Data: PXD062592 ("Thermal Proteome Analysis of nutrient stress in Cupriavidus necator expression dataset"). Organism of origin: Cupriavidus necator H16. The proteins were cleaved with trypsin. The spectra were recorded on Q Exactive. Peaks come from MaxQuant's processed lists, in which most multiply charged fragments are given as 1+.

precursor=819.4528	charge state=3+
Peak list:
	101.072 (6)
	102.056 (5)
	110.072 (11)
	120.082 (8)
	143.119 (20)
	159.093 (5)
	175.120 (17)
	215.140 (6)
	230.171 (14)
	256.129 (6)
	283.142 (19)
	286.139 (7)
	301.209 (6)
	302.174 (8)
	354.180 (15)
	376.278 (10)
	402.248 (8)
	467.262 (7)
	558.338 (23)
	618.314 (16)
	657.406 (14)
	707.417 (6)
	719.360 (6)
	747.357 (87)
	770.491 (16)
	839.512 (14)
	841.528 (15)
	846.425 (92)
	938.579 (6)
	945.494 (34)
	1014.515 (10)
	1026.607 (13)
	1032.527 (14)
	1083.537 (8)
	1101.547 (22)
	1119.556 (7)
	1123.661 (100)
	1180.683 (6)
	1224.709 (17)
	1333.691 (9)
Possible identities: {"[TMT6plex]-AMGEEVVSSLTPGQALVGVVQR": "99%"}
Formula: C103[13C]4H183N28[15N]O34S
Matched intensity: 86%
Backbone bonds with an ion: 16 of 21
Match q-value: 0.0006
Source protein: Signal recognition particle protein (ffh, Q0K6Q5)
Taxon: Cupriavidus necator
Observed mass: 2455.337 Da
Stretches of unproven order: M2-E4, G13-Q14, G18-V19, V20-Q21
Fragment ions: imm Q at 101.072; imm E at 102.056; y1 at 175.120; int LT at 215.140; intact tag at 230.171; int TPG at 256.129; int PGQ at 283.142; b1 at 301.209; int SLT at 302.174; int PGQA at 354.180; y3 at 402.248; int PGQAL at 467.262; y5 at 558.338; b4 at 618.314; y6 at 657.406; a5 at 719.360; b5 at 747.357; y7 at 770.491; y8 at 841.528; b6 at 846.425; b7 at 945.494; b8-H2O at 1014.515; y10 at 1026.607; b8 at 1032.527; b9-H2O at 1101.547; b9 at 1119.556; y11 at 1123.661; y12 at 1224.709; b11 at 1333.691